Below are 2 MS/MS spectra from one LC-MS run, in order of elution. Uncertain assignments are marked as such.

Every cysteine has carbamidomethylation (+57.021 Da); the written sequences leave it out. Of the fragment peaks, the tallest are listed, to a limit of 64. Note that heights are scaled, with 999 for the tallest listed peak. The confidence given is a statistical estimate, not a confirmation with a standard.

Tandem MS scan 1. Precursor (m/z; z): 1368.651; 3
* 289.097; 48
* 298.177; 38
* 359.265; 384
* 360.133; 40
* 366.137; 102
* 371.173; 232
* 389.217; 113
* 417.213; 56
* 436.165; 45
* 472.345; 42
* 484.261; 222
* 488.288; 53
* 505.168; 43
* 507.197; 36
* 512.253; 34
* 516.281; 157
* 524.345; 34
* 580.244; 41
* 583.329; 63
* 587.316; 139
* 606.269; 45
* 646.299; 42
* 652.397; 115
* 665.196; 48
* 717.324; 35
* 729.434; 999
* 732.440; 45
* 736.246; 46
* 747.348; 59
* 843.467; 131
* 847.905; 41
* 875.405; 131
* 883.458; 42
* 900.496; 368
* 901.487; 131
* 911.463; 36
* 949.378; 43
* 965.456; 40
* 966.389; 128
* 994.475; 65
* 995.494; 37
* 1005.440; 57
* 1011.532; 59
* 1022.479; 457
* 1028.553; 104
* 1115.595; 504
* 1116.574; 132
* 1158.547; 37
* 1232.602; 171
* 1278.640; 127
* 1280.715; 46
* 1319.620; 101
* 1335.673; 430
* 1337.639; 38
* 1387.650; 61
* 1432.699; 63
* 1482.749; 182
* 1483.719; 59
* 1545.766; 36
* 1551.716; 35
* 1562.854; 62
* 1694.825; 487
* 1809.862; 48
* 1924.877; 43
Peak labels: 359.265 -> y3 +LVK; 472.345 -> y4 +I; 729.434 -> y6 +PC; 843.467 -> y7 +N; 900.496 -> y8 +G; 1028.553 -> y9 +Q; 1115.595 -> y10 +S; 1278.640 -> y11 +Y; 1335.673 -> y12 +G; 1482.749 -> y13 +F; 1694.825 -> y15 +PD; 847.905 -> y15++; 1809.862 -> y16 +D; 417.213 -> b4; 516.281 -> b5 +V; 587.316 -> b6 +A; 747.348 -> b7 +C; 875.405 -> b8 +Q; 1022.479 -> b9 +F; 1232.602 -> b11 +PI; 1319.620 -> b12 +S; 883.458 -> y8-NH3; 1011.532 -> y9-NH3; 1483.719 -> y27-H2O++; 1005.440 -> b9-NH3; 389.217 -> a4; 488.288 -> a5; 994.475 -> a9; 289.097 -> int. CQ; 298.177 -> int. PIS; 360.133 -> int. ACQ; 371.173 -> int. PCI; 436.165 -> int. CQF; 484.261 -> int. PCIL; 524.345 -> int. PISLL; 583.329 -> int. PCILV; 652.397 -> int. PISLLQ
Candidate peptides:
  GPVYVACQFPISLLQACSGMNDPDFGYSQGNPCILVK picked at isotope +1 | 0.75
  GPVYVACQFPISLLQACSGMN[Deamidated]DPDFGYSQGNPCILVK | 0.10

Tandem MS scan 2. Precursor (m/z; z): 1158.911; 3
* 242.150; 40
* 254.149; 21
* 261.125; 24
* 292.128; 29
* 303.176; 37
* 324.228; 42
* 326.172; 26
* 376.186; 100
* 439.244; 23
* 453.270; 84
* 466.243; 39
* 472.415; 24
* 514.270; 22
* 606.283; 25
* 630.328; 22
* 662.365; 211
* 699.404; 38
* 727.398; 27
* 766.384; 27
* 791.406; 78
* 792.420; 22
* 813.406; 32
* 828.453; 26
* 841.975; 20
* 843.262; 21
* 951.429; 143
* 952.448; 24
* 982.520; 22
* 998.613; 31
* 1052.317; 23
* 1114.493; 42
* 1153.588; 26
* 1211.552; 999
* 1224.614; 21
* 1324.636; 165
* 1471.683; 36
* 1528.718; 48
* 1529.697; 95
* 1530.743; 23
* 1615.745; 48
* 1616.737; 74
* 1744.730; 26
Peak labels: 303.176 -> y2 +QR; 466.243 -> y3 +Y; 662.365 -> y5 +PV; 791.406 -> y6 +E; 951.429 -> y7 +C; 1114.493 -> y8 +Y; 1211.552 -> y9 +P; 606.283 -> y9++; 1324.636 -> y10 +L; 1471.683 -> y11 +F; 1528.718 -> y12 +G; 1615.745 -> y13 +S; 376.186 -> b3 +DLF; 699.404 -> b6 +PLL; 828.453 -> b7 +E; 242.150 -> int. LQ; 261.125 -> int. PY; 292.128 -> int. YQ; 324.228 -> int. PLL; 326.172 -> int. EPV; 453.270 -> int. PLLE; 1616.737 -> y13 isotope
Candidate peptides:
  DLFPLLECLSSVATALQSGFLPYCEPVYQR picked at isotope +1 | 0.90
Elemental formula: C158H241N37O47S2

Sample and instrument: Sample: Homo sapiens. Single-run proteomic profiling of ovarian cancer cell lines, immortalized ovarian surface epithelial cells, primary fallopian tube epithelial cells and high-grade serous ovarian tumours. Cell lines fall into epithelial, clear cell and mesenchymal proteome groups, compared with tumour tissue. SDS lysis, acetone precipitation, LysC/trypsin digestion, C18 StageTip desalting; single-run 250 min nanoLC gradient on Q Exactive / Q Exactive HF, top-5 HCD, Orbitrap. Experimental condition: material: cell line; strain: JHOS4. Protein digestion was performed with trypsin. Fragmentation technique: HCD.